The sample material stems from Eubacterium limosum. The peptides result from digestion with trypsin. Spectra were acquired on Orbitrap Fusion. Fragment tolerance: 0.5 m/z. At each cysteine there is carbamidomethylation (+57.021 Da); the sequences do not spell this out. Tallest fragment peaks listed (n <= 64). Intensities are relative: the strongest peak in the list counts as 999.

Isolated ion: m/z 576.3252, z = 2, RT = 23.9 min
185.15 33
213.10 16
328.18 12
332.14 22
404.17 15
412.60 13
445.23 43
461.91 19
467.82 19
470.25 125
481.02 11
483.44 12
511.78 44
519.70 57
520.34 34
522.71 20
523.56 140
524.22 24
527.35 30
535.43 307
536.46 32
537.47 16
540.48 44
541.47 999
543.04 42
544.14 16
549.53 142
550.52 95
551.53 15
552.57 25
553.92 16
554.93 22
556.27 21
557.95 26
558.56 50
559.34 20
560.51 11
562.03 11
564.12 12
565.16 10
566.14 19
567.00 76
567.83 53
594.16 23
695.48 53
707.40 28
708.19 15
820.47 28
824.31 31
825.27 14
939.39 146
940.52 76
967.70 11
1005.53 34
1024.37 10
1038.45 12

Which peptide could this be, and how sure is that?
1. IVDEHILGQK [0.99]

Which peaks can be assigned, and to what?
a2 at 185.15 | y3 at 332.14 | y4 at 445.23 | y8 2+ at 470.25 | y9 2+ at 519.70 | y5-NH3 at 541.47 | y5 at 558.56 | b5 at 594.16 | y6 at 695.48 | b6 at 707.40 | b7 at 820.47 | y8 at 939.39 | y8 iso1 at 940.52 | b9 at 1005.53

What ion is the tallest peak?
You are looking at y5-NH3 at m/z 541.47, which corresponds to the last 5 residues (ILGQK), charge 1+ after loss of ammonia.

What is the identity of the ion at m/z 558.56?
Assignment for m/z 558.56: y5, i.e. the last 5 residues (ILGQK), charge 1+.

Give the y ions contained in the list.
y3, y4, y5, y6, y8 and y9.

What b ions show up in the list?
b5, b6, b7 and b9.